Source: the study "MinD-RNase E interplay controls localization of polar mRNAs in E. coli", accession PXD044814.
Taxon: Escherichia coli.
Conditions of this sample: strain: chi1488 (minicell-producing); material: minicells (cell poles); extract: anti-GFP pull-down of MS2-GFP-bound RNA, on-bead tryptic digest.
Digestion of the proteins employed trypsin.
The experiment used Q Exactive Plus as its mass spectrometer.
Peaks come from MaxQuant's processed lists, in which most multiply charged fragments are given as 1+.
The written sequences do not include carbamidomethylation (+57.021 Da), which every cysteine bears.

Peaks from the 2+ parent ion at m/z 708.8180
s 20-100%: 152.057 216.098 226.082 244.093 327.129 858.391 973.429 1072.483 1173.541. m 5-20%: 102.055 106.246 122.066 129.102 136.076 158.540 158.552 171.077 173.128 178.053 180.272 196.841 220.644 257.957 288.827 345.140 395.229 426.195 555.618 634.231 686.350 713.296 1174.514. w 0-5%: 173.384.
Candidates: {"NETVDGDYQTFK": "almost certain, 99%"}
PTMs: none; Calculated monoisotopic mass: 1415.6205 Da; Precursor error: +0.7 ppm; Share of listed intensity explained: 78%; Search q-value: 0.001; Order not shown by the fragments: N1-E2, G6-D7, Y8-Q9, T10-K12
Assigned peaks: immonium E (102.055), y1-H2O (129.102), immonium Y (136.076), a2 (216.098), b2-H2O (226.082), b2 (244.093), b3-H2O (327.129), b3 (345.140), y3 (395.229), b4-H2O (426.195), y5 (686.350), y7 (858.391), y8 (973.429), y9 (1072.483), y10 (1173.541)